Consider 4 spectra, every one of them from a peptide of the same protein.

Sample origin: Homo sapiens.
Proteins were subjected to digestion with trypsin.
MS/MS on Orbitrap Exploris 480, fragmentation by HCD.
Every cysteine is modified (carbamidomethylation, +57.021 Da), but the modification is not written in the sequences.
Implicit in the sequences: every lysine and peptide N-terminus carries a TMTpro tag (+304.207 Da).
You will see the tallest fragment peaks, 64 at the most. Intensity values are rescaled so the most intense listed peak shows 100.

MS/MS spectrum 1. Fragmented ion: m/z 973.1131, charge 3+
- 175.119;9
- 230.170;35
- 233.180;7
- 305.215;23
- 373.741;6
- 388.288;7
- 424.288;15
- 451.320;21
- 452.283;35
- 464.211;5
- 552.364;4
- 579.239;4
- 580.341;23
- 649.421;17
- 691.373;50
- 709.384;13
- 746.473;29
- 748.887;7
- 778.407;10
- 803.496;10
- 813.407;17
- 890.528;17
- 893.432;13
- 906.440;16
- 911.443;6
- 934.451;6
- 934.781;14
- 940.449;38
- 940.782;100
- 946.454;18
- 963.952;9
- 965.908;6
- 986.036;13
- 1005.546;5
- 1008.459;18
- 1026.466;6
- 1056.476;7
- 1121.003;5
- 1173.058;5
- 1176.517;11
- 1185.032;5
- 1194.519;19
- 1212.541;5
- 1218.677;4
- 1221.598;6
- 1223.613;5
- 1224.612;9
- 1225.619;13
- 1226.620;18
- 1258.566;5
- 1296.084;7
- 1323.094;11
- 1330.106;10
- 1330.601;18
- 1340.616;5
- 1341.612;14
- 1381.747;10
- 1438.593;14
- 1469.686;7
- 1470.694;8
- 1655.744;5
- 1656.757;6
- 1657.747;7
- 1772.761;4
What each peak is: 451.320 = y_1 | 552.364 = y_2 | 649.421 = y_3 | 746.473 = y_4 | 373.741 = y_4^2 | 803.496 = y_5 | 890.528 = y_6 | 1005.546 = y_7 | 1218.677 = y_9 | 1381.747 = y_10 | 691.373 = y_10^2 | 748.887 = y_11^2 | 813.407 = y_12^2 | 906.440 = y_14^2 | 963.952 = y_15^2 | 452.283 = b_1 | 580.341 = b_2 | 709.384 = b_3 | 778.407 = b_4-H3PO4 | 893.432 = b_5-H3PO4 | 1008.459 = b_6-H3PO4 | 1194.519 = b_8-H3PO4 | 1438.593 = b_10-H3PO4 | 424.288 = a_1 | 940.449 = prec-H3PO4^3 | 305.215 = tag ion | 940.782 = prec-H3PO4^3 iso1
Top hit: FQES(+79.97)DDADEDYGRDSGPPTK (fairly confident)

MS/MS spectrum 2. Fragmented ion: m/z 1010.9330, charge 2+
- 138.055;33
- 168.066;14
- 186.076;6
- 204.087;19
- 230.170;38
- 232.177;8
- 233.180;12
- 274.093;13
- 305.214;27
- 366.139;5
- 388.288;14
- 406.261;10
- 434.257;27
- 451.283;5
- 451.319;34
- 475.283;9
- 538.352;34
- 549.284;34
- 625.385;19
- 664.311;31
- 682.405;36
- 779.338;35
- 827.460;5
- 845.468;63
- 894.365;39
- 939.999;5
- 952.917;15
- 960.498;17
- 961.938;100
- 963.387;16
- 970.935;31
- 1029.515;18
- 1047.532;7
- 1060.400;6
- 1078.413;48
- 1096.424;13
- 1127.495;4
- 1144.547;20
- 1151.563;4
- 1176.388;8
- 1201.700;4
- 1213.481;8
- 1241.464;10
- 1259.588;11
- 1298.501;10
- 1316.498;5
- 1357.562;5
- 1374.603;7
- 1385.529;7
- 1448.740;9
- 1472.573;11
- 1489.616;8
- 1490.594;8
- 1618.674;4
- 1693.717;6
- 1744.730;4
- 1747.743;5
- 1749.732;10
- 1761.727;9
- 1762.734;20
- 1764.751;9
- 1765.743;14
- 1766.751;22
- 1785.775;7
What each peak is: 451.319 = y_1 | 538.352 = y_2 | 625.385 = y_3 | 682.405 = y_4 | 845.468 = y_5 | 960.498 = y_6 | 1127.495 = y_7 | 1472.573 = y_10 | 434.257 = b_1 | 549.284 = b_2 | 664.311 = b_3 | 779.338 = b_4 | 894.365 = b_5 | 1176.388 = b_7 | 827.460 = y_5-H2O | 1029.515 = y_7-H3PO4 | 1144.547 = y_8-H3PO4 | 1374.603 = y_10-H3PO4 | 1489.616 = y_11-H3PO4 | 963.387 = b_6-H3PO4 | 1078.413 = b_7-H3PO4 | 1298.501 = b_9-H3PO4 | 1385.529 = b_10-H3PO4 | 406.261 = a_1 | 961.938 = prec-H3PO4^2 | 305.214 = tag ion
Top hit: EDDDDS(+79.97)DYGSSK (confident)

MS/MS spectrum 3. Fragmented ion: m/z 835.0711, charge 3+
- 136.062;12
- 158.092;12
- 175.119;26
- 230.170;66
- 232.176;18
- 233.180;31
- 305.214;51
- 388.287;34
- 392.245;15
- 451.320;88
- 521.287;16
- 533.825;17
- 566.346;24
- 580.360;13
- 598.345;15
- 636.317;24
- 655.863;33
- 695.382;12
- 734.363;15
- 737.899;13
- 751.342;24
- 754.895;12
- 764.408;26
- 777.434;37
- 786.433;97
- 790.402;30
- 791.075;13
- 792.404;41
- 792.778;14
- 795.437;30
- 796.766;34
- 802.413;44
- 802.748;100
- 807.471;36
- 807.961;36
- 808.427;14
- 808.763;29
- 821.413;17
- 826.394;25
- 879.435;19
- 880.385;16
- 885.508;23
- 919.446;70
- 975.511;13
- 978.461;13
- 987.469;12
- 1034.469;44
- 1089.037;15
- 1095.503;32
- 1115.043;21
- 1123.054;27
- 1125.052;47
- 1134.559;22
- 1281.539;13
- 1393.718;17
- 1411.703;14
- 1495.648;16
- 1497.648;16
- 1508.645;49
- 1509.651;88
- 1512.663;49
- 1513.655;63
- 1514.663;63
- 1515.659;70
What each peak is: 451.320 = y_1 | 566.346 = y_2 | 695.382 = y_3 | 533.825 = b_4^2 | 598.345 = b_5^2 | 655.863 = b_6^2 | 821.413 = b_9^2 | 764.408 = y_4-H3PO4 | 879.435 = y_5-H3PO4 | 1095.503 = y_7-H3PO4 | 754.895 = b_8-H2O^2 | 802.413 = prec-H3PO4^3 | 305.214 = tag ion | 802.748 = prec-H3PO4^3 iso1
Top hit: KNSQEDSEDS(+79.97)EDK (confident)

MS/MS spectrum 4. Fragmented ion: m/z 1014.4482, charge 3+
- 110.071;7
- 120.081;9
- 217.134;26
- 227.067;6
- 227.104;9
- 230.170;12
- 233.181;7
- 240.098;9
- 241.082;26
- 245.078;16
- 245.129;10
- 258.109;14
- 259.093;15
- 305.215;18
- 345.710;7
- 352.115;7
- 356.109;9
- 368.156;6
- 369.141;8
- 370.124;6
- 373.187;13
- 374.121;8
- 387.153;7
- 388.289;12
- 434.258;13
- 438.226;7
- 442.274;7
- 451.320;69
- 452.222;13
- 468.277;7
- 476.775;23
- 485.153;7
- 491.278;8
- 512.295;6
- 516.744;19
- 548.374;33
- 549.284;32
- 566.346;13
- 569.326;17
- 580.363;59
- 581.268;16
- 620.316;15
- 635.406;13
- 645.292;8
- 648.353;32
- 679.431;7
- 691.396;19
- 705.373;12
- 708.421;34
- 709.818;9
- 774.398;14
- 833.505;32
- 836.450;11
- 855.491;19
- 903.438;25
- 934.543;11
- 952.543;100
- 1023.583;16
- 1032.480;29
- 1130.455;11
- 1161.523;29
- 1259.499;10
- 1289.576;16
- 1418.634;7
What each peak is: 451.320 = y_1 | 580.363 = y_2 | 708.421 = y_3 | 855.491 = y_4 | 952.543 = y_5 | 476.775 = y_5^2 | 1023.583 = y_6 | 512.295 = y_6^2 | 434.258 = b_1 | 549.284 = b_2 | 648.353 = b_3 | 705.373 = b_4 | 1130.455 = b_7 | 1259.499 = b_8 | 691.396 = y_3-NH3 | 345.710 = y_3-H2O^2 | 774.398 = b_5-H3PO4 | 903.438 = b_6-H3PO4 | 1032.480 = b_7-H3PO4 | 1161.523 = b_8-H3PO4 | 1289.576 = b_9-H3PO4 | 1418.634 = b_10-H3PO4 | 217.134 = internal PF-CO | 227.067 = internal ED-H2O | 240.098 = internal EQ-H2O | 241.082 = internal EE-H2O | 245.078 = internal ED | 245.129 = internal PF | 258.109 = internal EQ | 259.093 = internal EE | 356.109 = internal EED-H2O | 369.141 = internal EEQ-H2O | 373.187 = internal PFQ | 374.121 = internal EED | 387.153 = internal EEQ | 120.081 = imm(F) | 305.215 = tag ion
Top hit: EDVGS(+79.97)EEEQEEEDEAPFQEK (confident)

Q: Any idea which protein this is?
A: Nuclear ubiquitous casein and cyclin-dependent kinase substrate 1 (NUCKS1, Q9H1E3).

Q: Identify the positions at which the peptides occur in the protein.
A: FQESDDADEDYGRDSGPPTK (16-35), KNSQEDSEDSEDK (52-64), EDVGSEEEQEEEDEAPFQEK (109-128), EDDDDSDYGSSK (139-150).

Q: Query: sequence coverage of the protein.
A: A total of 65 of 243 residues (27%).